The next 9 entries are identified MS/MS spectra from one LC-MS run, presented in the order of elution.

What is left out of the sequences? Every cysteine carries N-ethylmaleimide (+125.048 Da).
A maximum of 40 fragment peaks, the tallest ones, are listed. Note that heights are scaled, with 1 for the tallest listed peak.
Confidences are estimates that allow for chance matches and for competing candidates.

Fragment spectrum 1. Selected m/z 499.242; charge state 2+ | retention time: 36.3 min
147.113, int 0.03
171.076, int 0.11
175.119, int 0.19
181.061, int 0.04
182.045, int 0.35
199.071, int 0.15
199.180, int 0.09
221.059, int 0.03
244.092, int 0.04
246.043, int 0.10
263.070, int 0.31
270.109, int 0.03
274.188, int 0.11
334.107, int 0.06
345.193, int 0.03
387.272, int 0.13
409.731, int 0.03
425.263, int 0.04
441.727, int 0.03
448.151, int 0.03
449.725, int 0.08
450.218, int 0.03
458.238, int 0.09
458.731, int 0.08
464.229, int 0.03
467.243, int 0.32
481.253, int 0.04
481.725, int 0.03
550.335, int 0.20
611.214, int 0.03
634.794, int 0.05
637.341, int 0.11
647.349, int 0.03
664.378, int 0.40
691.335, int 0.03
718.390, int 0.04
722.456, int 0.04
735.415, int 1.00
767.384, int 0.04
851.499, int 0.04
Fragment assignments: 175.119 [y1 +R], 274.188 [y2 +V], 387.272 [y3 +L], 550.335 [y4 +Y], 664.378 [y5 +N], 735.415 [y6 +A], 441.727 [y7++ +M(+15.99)], 263.070 [b2 +DM(+15.99)], 334.107 [b3 +A], 448.151 [b4 +N], 611.214 [b5 +Y], 647.349 [y5-NH3], 718.390 [y6-NH3], 409.731 [y7-CH4SO++], 199.071 [b2-CH4SO], 270.109 [b3-CH4SO], 467.243 [precursor-CH4SO++]
Rank 1: DM(+15.99)ANYLVR (confidence 0.99)

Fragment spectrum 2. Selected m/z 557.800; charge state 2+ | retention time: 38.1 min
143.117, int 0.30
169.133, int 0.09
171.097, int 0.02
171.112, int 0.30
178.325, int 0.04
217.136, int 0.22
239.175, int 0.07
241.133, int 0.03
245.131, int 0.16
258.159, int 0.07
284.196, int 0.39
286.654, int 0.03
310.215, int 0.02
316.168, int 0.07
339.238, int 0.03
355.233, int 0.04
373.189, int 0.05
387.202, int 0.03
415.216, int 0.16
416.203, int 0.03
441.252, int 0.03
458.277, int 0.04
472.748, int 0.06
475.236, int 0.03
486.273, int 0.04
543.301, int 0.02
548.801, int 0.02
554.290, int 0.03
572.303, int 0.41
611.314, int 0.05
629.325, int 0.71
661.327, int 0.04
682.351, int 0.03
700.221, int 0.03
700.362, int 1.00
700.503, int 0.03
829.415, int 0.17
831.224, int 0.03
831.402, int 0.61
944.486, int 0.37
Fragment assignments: 572.303 [y6], 286.654 [y6++], 629.325 [y7 +G], 700.362 [y8 +A], 831.402 [y9 +M], 416.203 [y9++], 944.486 [y10 +L], 472.748 [y10++], 171.112 [b2 +AV], 284.196 [b3 +L], 486.273 [b5 +MA], 543.301 [b6 +G], 554.290 [y6-H2O], 611.314 [y7-H2O], 682.351 [y8-H2O], 143.117 [a2], 458.277 [a5], 217.136 [internal LM-CO], 245.131 [internal LM], 316.168 [internal LMA], 373.189 [internal LMAG]
Rank 1: AVLMAGPPSSGK (confidence 0.90)

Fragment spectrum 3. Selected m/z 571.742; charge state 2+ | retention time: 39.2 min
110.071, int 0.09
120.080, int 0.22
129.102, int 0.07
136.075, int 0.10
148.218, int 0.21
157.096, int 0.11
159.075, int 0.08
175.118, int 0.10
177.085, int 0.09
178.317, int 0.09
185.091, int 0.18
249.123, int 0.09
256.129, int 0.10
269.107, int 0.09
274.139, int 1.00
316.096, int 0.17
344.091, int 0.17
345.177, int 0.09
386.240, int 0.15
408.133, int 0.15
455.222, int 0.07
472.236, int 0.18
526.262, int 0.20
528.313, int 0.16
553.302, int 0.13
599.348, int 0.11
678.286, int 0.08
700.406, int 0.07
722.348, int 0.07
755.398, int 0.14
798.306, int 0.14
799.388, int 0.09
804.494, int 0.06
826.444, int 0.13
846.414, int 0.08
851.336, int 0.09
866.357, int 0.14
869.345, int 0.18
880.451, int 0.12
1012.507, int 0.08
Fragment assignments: 177.085 [y2 +SA], 274.139 [y3 +P], 345.177 [y4 +A], 799.388 [y10], 344.091 [b2 +DC], 798.306 [b8], 869.345 [b9 +A], 159.075 [y2-H2O], 256.129 [y3-H2O], 455.222 [y6-H2O], 851.336 [b9-H2O], 316.096 [a2], 157.096 [internal PS-CO], 185.091 [internal PS]
Rank 1: DCPTAGGAAPSA (confidence 0.90)

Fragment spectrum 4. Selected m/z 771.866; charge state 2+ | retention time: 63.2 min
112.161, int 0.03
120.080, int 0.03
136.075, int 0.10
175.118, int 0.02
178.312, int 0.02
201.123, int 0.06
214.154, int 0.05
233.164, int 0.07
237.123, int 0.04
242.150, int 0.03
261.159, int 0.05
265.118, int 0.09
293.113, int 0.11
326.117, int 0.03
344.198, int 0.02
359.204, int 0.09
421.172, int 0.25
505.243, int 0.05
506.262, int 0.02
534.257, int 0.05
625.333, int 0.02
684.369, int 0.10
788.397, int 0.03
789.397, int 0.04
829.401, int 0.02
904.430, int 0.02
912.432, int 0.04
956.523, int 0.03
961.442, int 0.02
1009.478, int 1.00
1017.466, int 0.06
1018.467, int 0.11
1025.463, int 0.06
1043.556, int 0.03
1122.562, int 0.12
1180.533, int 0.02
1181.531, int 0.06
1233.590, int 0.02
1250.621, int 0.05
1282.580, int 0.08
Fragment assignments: 175.118 [y1 +R], 359.204 [y3 +PS], 684.369 [y6 +PVE], 912.432 [y7 +C], 1009.478 [y8 +P], 505.243 [y8++], 1122.562 [y9 +L], 1250.621 [y10 +Q], 293.113 [b2 +YE], 421.172 [b3 +Q], 534.257 [b4 +L], 1233.590 [y10-NH3], 265.118 [a2], 506.262 [a4], 214.154 [internal QL-CO], 242.150 [internal QL], 326.117 [internal PC], 136.075 [immonium Y]
Rank 1: YEQLPCPVEPSR (confidence 0.99)

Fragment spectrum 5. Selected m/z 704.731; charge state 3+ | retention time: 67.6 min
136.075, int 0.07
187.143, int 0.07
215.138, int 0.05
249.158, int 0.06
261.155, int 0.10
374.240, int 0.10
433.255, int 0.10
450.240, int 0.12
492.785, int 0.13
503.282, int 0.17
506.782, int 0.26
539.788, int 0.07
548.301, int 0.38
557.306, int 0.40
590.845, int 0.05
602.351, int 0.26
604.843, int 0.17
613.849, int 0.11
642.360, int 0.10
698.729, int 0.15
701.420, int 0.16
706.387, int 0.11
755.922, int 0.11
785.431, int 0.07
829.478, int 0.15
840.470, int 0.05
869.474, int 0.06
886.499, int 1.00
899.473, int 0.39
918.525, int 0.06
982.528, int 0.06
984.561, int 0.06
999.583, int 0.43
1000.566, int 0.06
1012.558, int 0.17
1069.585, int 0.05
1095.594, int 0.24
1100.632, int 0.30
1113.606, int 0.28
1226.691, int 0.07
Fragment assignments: 261.155 [y2 +NK], 374.240 [y3 +L], 503.282 [y4 +E], 602.351 [y5 +V], 701.420 [y6 +V], 829.478 [y7 +Q], 886.499 [y8 +G], 999.583 [y9 +I], 1100.632 [y10 +T], 840.470 [y16++], 918.525 [y17++ +R], 433.255 [b3 +LYR], 785.431 [b7], 899.473 [b8 +N], 450.240 [b8++], 1012.558 [b9 +L], 506.782 [b9++], 1113.606 [b10 +T], 557.306 [b10++], 1226.691 [b11 +I], 613.849 [b11++], 642.360 [b12++ +G], 706.387 [b13++ +Q], 755.922 [b14++ +V], 869.474 [y8-NH3], 1095.594 [b10-H2O], 548.301 [b10-H2O++], 604.843 [b11-H2O++], 249.158 [a2], 984.561 [a9], 698.729 [precursor-H2O+++], 187.143 [internal LT-CO], 215.138 [internal LT], 136.075 [immonium Y]
Rank 1: LYRPPGTNLTIGQVVELNK (confidence 0.99)

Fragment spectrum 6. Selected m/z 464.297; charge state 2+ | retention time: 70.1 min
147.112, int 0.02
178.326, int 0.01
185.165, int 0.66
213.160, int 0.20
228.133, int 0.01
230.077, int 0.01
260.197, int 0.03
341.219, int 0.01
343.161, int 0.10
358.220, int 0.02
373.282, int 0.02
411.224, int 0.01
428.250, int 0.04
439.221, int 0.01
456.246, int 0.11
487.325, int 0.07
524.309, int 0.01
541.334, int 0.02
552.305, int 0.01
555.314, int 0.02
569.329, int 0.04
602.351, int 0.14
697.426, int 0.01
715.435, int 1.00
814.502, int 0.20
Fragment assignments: 147.112 [y1 +K], 260.197 [y2 +L], 373.282 [y3 +L], 487.325 [y4 +N], 602.351 [y5 +D], 715.435 [y6 +I], 358.220 [y6++], 814.502 [y7 +V], 213.160 [b2 +LV], 555.314 [b5 +IDN], 697.426 [y6-H2O], 185.165 [a2], 228.133 [internal NL], 230.077 [internal DN], 341.219 [internal NLL], 343.161 [internal IDN], 456.246 [internal IDNL]
Rank 1: LVIDNLLK (confidence 0.99)

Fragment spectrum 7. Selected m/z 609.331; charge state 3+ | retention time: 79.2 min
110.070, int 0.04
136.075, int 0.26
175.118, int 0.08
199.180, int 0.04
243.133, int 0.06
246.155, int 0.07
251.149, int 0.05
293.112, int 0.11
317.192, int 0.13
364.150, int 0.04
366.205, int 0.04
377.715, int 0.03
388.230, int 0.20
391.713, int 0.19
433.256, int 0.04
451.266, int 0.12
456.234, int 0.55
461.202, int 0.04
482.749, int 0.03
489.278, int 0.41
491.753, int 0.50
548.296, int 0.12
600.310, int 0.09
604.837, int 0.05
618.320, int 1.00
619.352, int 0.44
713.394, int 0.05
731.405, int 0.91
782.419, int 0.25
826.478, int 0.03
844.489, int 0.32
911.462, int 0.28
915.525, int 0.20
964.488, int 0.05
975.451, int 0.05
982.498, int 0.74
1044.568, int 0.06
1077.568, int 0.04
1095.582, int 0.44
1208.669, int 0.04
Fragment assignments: 175.118 [y1 +R], 246.155 [y2 +A], 317.192 [y3 +A], 388.230 [y4 +A], 489.278 [y5 +T], 618.320 [y6 +E], 731.405 [y7 +I], 366.205 [y7++], 844.489 [y8 +L], 915.525 [y9 +A], 1044.568 [y10 +E], 251.149 [b2 +HL], 451.266 [b4 +SL], 619.352 [b6 +PA], 782.419 [b7 +Y], 391.713 [b7++], 911.462 [b8 +E], 456.234 [b8++], 982.498 [b9 +A], 491.753 [b9++], 1095.582 [b10 +L], 548.296 [b10++], 1208.669 [b11 +I], 604.837 [b11++], 600.310 [y6-H2O], 713.394 [y7-H2O], 826.478 [y8-H2O], 433.256 [b4-H2O], 964.488 [b9-H2O], 482.749 [b9-H2O++], 1077.568 [b10-H2O], 243.133 [internal IE], 293.112 [internal YE], 364.150 [internal AYE], 461.202 [internal PAYE], 110.070 [immonium H], 136.075 [immonium Y]
Rank 1: HLSLPAYEALIETAAAR (confidence 0.99)

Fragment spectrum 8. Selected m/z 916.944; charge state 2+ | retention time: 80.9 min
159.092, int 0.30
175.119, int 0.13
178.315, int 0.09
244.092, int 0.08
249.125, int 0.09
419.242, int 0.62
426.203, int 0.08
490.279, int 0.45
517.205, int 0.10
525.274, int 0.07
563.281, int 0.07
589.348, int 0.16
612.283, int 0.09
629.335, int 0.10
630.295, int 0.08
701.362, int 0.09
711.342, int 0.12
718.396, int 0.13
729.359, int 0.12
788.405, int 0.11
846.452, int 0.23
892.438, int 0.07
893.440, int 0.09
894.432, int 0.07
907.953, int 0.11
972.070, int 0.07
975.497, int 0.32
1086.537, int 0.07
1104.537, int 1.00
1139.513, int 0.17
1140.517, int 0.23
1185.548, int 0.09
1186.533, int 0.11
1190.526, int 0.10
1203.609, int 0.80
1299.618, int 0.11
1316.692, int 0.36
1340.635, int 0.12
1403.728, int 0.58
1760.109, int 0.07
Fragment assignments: 175.119 [y1 +R], 419.242 [y3 +PF], 490.279 [y4 +A], 589.348 [y5 +V], 718.396 [y6 +E], 846.452 [y7 +Q], 975.497 [y8 +E], 1104.537 [y9 +E], 1203.609 [y10 +V], 1316.692 [y11 +L], 1403.728 [y12 +S], 244.092 [b3 +GDA], 517.205 [b5 +WS], 630.295 [b6 +L], 729.359 [b7 +V], 701.362 [y6-NH3], 1086.537 [y9-H2O], 612.283 [b6-H2O], 711.342 [b7-H2O], 907.953 [precursor-H2O++], 159.092 [immonium W]
Rank 1: GDAWSLVEEQEVAPFR (confidence 0.99)

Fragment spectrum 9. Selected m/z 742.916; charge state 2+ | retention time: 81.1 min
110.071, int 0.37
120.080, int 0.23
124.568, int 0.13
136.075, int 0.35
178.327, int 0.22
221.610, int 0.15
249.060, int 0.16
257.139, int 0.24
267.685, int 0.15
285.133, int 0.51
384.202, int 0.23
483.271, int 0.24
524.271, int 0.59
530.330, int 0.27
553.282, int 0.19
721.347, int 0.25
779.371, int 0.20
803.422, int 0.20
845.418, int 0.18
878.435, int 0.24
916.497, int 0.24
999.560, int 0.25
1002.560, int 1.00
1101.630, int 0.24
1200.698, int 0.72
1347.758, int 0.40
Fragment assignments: 1002.560 [y8], 1101.630 [y9 +V], 1200.698 [y10 +V], 1347.758 [y11 +F], 285.133 [b2 +HF], 384.202 [b3 +V], 483.271 [b4 +V], 257.139 [a2], 110.071 [immonium H], 120.080 [immonium F]
Rank 1: HFVVPEELIFVR (confidence 0.90)

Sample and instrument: Organisms in this study: Yarrowia lipolytica and Rhodotorula toruloides. Digestion: trypsin. Ions fragmented via HCD.